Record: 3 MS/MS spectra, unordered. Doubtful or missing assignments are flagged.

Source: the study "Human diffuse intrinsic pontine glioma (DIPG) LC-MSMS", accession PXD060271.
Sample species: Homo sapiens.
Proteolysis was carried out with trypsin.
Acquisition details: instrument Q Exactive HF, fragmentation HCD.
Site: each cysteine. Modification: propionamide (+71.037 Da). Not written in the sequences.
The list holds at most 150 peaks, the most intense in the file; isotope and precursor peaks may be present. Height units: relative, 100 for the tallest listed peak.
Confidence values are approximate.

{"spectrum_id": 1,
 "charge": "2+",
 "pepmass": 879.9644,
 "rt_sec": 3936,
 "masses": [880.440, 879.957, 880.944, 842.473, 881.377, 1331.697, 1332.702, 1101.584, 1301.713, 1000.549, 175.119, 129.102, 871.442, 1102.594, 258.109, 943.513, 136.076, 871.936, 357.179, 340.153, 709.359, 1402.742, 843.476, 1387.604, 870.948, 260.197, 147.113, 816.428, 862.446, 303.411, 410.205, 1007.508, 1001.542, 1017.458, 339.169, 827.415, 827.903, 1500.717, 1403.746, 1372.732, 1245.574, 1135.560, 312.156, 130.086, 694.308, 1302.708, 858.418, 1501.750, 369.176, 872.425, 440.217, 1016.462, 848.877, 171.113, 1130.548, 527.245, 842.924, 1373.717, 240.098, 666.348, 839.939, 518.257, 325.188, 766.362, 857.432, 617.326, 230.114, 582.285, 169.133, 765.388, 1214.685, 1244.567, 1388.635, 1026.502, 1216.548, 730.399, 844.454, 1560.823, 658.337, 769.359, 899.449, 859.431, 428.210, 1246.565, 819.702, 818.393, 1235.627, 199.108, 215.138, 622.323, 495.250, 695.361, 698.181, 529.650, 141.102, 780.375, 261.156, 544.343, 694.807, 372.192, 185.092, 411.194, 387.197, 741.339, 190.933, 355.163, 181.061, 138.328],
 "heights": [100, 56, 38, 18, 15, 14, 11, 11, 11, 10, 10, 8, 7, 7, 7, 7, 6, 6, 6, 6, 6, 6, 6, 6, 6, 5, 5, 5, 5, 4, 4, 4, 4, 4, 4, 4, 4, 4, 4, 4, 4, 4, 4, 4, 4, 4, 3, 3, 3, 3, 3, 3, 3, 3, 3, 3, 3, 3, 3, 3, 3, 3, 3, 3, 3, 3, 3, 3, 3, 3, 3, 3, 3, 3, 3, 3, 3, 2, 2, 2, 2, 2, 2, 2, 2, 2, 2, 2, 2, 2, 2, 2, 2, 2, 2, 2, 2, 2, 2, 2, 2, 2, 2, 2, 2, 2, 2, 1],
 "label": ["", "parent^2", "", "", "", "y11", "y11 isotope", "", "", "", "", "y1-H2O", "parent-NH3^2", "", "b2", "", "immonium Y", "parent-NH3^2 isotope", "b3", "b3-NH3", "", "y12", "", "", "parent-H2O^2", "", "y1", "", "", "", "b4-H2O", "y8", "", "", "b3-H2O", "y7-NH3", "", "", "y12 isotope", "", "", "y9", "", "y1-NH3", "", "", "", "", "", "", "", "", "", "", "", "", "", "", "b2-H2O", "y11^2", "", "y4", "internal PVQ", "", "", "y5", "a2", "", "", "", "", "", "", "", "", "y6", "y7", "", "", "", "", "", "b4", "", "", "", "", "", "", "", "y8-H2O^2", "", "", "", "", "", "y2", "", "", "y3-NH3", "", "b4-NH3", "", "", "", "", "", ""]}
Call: QEVAPVQYNIVEQNK
Match confidence: 90%
Not ruled out: none found
Modifications: none; Precursor mass error: +11.0 ppm; Intensity explained: 33%; Bond coverage: 11 of 14; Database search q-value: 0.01; Protein: Roundabout homolog 1 (ROBO1, Q9Y6N7); Protein positions: 1107-1121; Measured neutral mass: 1757.914 Da

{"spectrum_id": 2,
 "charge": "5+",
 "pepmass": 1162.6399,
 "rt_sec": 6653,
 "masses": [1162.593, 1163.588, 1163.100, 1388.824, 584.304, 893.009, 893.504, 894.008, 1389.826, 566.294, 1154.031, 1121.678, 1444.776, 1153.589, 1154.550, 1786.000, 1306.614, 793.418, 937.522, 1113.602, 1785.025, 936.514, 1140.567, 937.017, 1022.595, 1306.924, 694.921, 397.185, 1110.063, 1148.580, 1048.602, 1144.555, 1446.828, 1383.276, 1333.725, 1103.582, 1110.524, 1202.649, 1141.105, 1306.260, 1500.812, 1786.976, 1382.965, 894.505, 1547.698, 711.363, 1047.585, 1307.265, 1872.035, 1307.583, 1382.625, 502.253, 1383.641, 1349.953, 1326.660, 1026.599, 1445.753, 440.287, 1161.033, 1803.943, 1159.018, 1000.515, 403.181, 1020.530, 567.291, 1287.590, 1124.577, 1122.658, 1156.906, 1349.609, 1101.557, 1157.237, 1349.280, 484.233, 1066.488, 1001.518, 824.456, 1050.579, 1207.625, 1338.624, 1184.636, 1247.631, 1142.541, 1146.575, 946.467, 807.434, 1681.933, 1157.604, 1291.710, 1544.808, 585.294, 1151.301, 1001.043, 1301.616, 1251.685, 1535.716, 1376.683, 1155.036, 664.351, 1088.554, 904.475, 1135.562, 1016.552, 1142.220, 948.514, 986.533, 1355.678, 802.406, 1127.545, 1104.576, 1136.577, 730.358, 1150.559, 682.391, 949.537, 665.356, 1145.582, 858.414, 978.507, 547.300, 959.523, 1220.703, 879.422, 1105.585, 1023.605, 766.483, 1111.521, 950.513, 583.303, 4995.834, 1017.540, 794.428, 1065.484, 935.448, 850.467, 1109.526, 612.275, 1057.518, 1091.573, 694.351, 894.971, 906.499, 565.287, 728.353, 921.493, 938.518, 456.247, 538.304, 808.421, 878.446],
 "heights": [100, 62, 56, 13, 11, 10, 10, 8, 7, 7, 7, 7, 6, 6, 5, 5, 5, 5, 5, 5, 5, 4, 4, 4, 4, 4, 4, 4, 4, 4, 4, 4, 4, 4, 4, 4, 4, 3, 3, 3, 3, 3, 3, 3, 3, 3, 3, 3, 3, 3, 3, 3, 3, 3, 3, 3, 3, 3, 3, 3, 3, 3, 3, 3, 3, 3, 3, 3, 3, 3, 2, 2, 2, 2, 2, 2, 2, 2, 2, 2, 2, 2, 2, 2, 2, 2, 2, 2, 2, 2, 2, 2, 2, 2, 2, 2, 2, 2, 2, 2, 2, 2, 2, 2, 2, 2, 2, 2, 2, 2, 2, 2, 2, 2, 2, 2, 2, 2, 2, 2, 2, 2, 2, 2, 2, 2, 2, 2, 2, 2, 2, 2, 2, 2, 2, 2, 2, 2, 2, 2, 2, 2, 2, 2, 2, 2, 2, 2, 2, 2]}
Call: unassigned
Measured neutral mass: 5808.163 Da

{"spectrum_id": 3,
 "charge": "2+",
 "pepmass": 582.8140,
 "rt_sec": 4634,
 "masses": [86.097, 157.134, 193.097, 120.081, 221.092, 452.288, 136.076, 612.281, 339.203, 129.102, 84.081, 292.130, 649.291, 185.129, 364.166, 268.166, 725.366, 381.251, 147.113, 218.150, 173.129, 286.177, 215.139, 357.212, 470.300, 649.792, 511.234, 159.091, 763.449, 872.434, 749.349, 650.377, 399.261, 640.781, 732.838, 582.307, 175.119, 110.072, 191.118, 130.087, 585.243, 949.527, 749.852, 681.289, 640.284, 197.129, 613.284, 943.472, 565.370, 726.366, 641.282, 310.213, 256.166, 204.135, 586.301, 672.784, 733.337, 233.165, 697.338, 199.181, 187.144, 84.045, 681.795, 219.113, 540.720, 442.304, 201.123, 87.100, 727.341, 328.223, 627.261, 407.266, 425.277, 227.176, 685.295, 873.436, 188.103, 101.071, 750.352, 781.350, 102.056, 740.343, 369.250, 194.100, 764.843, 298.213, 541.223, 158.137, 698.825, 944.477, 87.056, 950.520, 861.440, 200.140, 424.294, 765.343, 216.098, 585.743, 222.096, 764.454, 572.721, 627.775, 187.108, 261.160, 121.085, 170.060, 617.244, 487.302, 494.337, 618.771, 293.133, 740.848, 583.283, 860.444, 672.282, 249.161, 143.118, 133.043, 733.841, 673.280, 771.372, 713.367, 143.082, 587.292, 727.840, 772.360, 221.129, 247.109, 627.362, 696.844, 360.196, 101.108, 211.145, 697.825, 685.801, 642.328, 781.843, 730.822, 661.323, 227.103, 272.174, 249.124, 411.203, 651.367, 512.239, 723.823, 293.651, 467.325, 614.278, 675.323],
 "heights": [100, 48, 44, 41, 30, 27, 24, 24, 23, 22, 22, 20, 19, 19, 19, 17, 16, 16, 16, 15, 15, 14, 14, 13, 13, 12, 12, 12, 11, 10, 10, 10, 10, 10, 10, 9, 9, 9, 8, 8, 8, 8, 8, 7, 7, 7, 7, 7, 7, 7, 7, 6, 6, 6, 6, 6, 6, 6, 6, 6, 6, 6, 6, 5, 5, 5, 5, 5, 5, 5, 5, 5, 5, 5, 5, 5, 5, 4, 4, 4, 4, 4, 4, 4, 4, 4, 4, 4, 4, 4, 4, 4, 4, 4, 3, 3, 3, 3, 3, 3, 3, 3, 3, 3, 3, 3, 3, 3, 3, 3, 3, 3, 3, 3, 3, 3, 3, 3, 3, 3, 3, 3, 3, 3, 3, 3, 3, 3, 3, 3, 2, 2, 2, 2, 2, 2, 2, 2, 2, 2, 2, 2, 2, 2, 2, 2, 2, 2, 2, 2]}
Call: no reliable match
Measured neutral mass: 1163.613 Da